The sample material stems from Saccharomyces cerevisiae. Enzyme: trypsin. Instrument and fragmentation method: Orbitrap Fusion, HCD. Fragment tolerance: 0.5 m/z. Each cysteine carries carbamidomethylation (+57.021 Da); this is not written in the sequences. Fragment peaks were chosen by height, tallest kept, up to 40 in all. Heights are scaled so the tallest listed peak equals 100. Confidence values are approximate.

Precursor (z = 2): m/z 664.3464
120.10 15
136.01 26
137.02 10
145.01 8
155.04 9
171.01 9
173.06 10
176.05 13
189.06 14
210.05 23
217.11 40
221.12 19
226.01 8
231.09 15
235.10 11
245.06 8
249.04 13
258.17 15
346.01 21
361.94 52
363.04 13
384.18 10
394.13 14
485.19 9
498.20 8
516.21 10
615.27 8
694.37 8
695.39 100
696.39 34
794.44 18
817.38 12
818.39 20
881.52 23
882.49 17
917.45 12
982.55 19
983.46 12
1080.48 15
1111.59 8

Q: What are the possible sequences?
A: TDETSVPLTSAAK[Label:13C(6)15N(2)] - 99%

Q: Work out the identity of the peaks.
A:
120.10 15 none
136.01 26 none
137.02 10 none
145.01 8 none
155.04 9 y1
171.01 9 none
173.06 10 none
176.05 13 none
189.06 14 a2
210.05 23 none
217.11 40 b2
221.12 19 none
226.01 8 y2
231.09 15 none
235.10 11 none
245.06 8 none
249.04 13 none
258.17 15 none
346.01 21 b3
361.94 52 none
363.04 13 none
384.18 10 y4
394.13 14 none
485.19 9 y5
498.20 8 none
516.21 10 b5-H2O
615.27 8 b6-H2O
694.37 8 none
695.39 100 y7
696.39 34 y7 13C
794.44 18 y8
817.38 12 none
818.39 20 none
881.52 23 y9
882.49 17 y9 13C
917.45 12 none
982.55 19 y10
983.46 12 y10 13C
1080.48 15 none
1111.59 8 y11

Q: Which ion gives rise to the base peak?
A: m/z 695.39 is identified as y7, representing the last 7 residues (PLTSAAK), charge 1+.

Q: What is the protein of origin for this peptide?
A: Nucleolar protein 12 (NOP12, Q08208), residues 122 to 134.